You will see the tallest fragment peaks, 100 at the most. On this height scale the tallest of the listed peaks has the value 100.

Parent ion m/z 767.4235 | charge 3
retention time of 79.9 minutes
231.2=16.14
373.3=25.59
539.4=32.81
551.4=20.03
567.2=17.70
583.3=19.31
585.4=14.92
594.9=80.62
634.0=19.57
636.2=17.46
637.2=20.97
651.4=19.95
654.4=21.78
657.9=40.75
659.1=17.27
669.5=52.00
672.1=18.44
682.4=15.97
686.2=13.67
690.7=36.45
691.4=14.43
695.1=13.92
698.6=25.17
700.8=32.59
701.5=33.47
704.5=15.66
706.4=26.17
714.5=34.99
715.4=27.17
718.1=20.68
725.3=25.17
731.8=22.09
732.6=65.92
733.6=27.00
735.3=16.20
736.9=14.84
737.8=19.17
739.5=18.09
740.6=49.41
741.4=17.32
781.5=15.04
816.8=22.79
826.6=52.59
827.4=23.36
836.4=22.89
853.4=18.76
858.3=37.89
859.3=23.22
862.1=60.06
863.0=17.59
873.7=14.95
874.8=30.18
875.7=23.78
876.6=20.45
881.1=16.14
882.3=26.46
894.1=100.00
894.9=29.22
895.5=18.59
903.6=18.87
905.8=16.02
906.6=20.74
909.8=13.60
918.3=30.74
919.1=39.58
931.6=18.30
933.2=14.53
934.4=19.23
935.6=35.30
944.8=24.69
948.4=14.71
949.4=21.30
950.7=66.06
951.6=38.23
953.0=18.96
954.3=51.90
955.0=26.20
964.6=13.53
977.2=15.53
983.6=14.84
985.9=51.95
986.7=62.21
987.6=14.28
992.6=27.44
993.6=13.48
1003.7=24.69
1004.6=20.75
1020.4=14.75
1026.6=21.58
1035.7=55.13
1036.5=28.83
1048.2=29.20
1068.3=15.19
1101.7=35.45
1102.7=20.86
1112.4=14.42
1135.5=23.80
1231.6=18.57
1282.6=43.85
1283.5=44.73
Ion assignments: {"y16(2+)": 894.1, "y11(2+)": 594.9, "y17(2+)": 950.7, "y19(2+)": 1035.7, "y18(2+)": 985.9, "y18(3+)": 657.9, "y15(2+)": 858.3, "y10": 1101.7, "y5": 539.4, "b8": 836.4, "y6": 654.4, "y10 13C": 1102.7, "y10(2+)": 551.4, "y8": 903.6, "b2": 231.2, "b6": 585.4, "b9": 983.6}
Matches: {"TEVALAK[Label:13C(6)15N(2)]DM[Oxidation]ESPTK[Label:13C(6)15N(2)]LDVTLAK[Label:13C(6)15N(2)]": "confident"}
Formula: C80[13C]18H170N18[15N]6O35S
Monoisotopic mass: 2299.2407 Da
Precursor mass error: +3.5 ppm
Intensity explained: 24%
Backbone bonds with an ion: 12 of 20
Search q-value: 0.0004
From protein: Microtubule-associated protein 4 (MAP4, P27816)
Protein positions: 270-290
Neutral mass: 2299.249 Da
Residues the ladder does not order: T1-E2, K7-D8, P12-T13, K14-L15, V17-K21

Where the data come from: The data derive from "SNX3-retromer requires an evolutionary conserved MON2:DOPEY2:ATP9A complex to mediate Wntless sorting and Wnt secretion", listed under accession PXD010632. Origin (species): Homo sapiens. Sample conditions: strain: RPE-1; material: cell lysate; extract: GFP nanotrap immunoprecipitation; silac channels: GFP (light), GFP-SNX3 (medium), GFP-SNX12 (heavy). Cleavage enzyme: trypsin. The spectra come from LTQ Orbitrap Velos, and fragmentation was by CID. The fragment scans are low resolution (about ±0.5 m/z).